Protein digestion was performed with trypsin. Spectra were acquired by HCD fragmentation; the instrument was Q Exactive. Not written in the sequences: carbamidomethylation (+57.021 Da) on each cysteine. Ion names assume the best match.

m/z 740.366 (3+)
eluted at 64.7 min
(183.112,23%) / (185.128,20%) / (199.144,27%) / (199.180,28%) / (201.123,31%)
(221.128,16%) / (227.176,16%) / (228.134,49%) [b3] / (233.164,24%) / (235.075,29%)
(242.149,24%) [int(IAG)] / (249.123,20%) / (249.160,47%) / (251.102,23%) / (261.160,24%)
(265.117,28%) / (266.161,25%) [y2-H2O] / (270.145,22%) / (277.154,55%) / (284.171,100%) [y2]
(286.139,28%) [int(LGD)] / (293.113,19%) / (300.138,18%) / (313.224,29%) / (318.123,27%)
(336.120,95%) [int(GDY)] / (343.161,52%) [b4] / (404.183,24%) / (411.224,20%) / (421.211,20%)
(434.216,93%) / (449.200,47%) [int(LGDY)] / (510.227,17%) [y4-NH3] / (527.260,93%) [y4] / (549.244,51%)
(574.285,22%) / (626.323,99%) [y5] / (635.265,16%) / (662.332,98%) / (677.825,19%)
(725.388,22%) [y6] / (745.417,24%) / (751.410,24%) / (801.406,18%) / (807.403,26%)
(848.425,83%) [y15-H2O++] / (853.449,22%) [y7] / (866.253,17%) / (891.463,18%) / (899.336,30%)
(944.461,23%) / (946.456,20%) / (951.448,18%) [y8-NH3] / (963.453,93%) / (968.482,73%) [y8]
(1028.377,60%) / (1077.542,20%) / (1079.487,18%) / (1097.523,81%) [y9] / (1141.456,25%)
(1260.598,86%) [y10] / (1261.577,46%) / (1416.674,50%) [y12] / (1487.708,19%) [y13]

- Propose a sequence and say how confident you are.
  GLGDYLIAGVYEDQVVNEHK, probable

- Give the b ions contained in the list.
  b3 and b4.

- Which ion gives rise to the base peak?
  What appears at m/z 284.171 is y2, namely the last 2 residues (HK), charge 1+.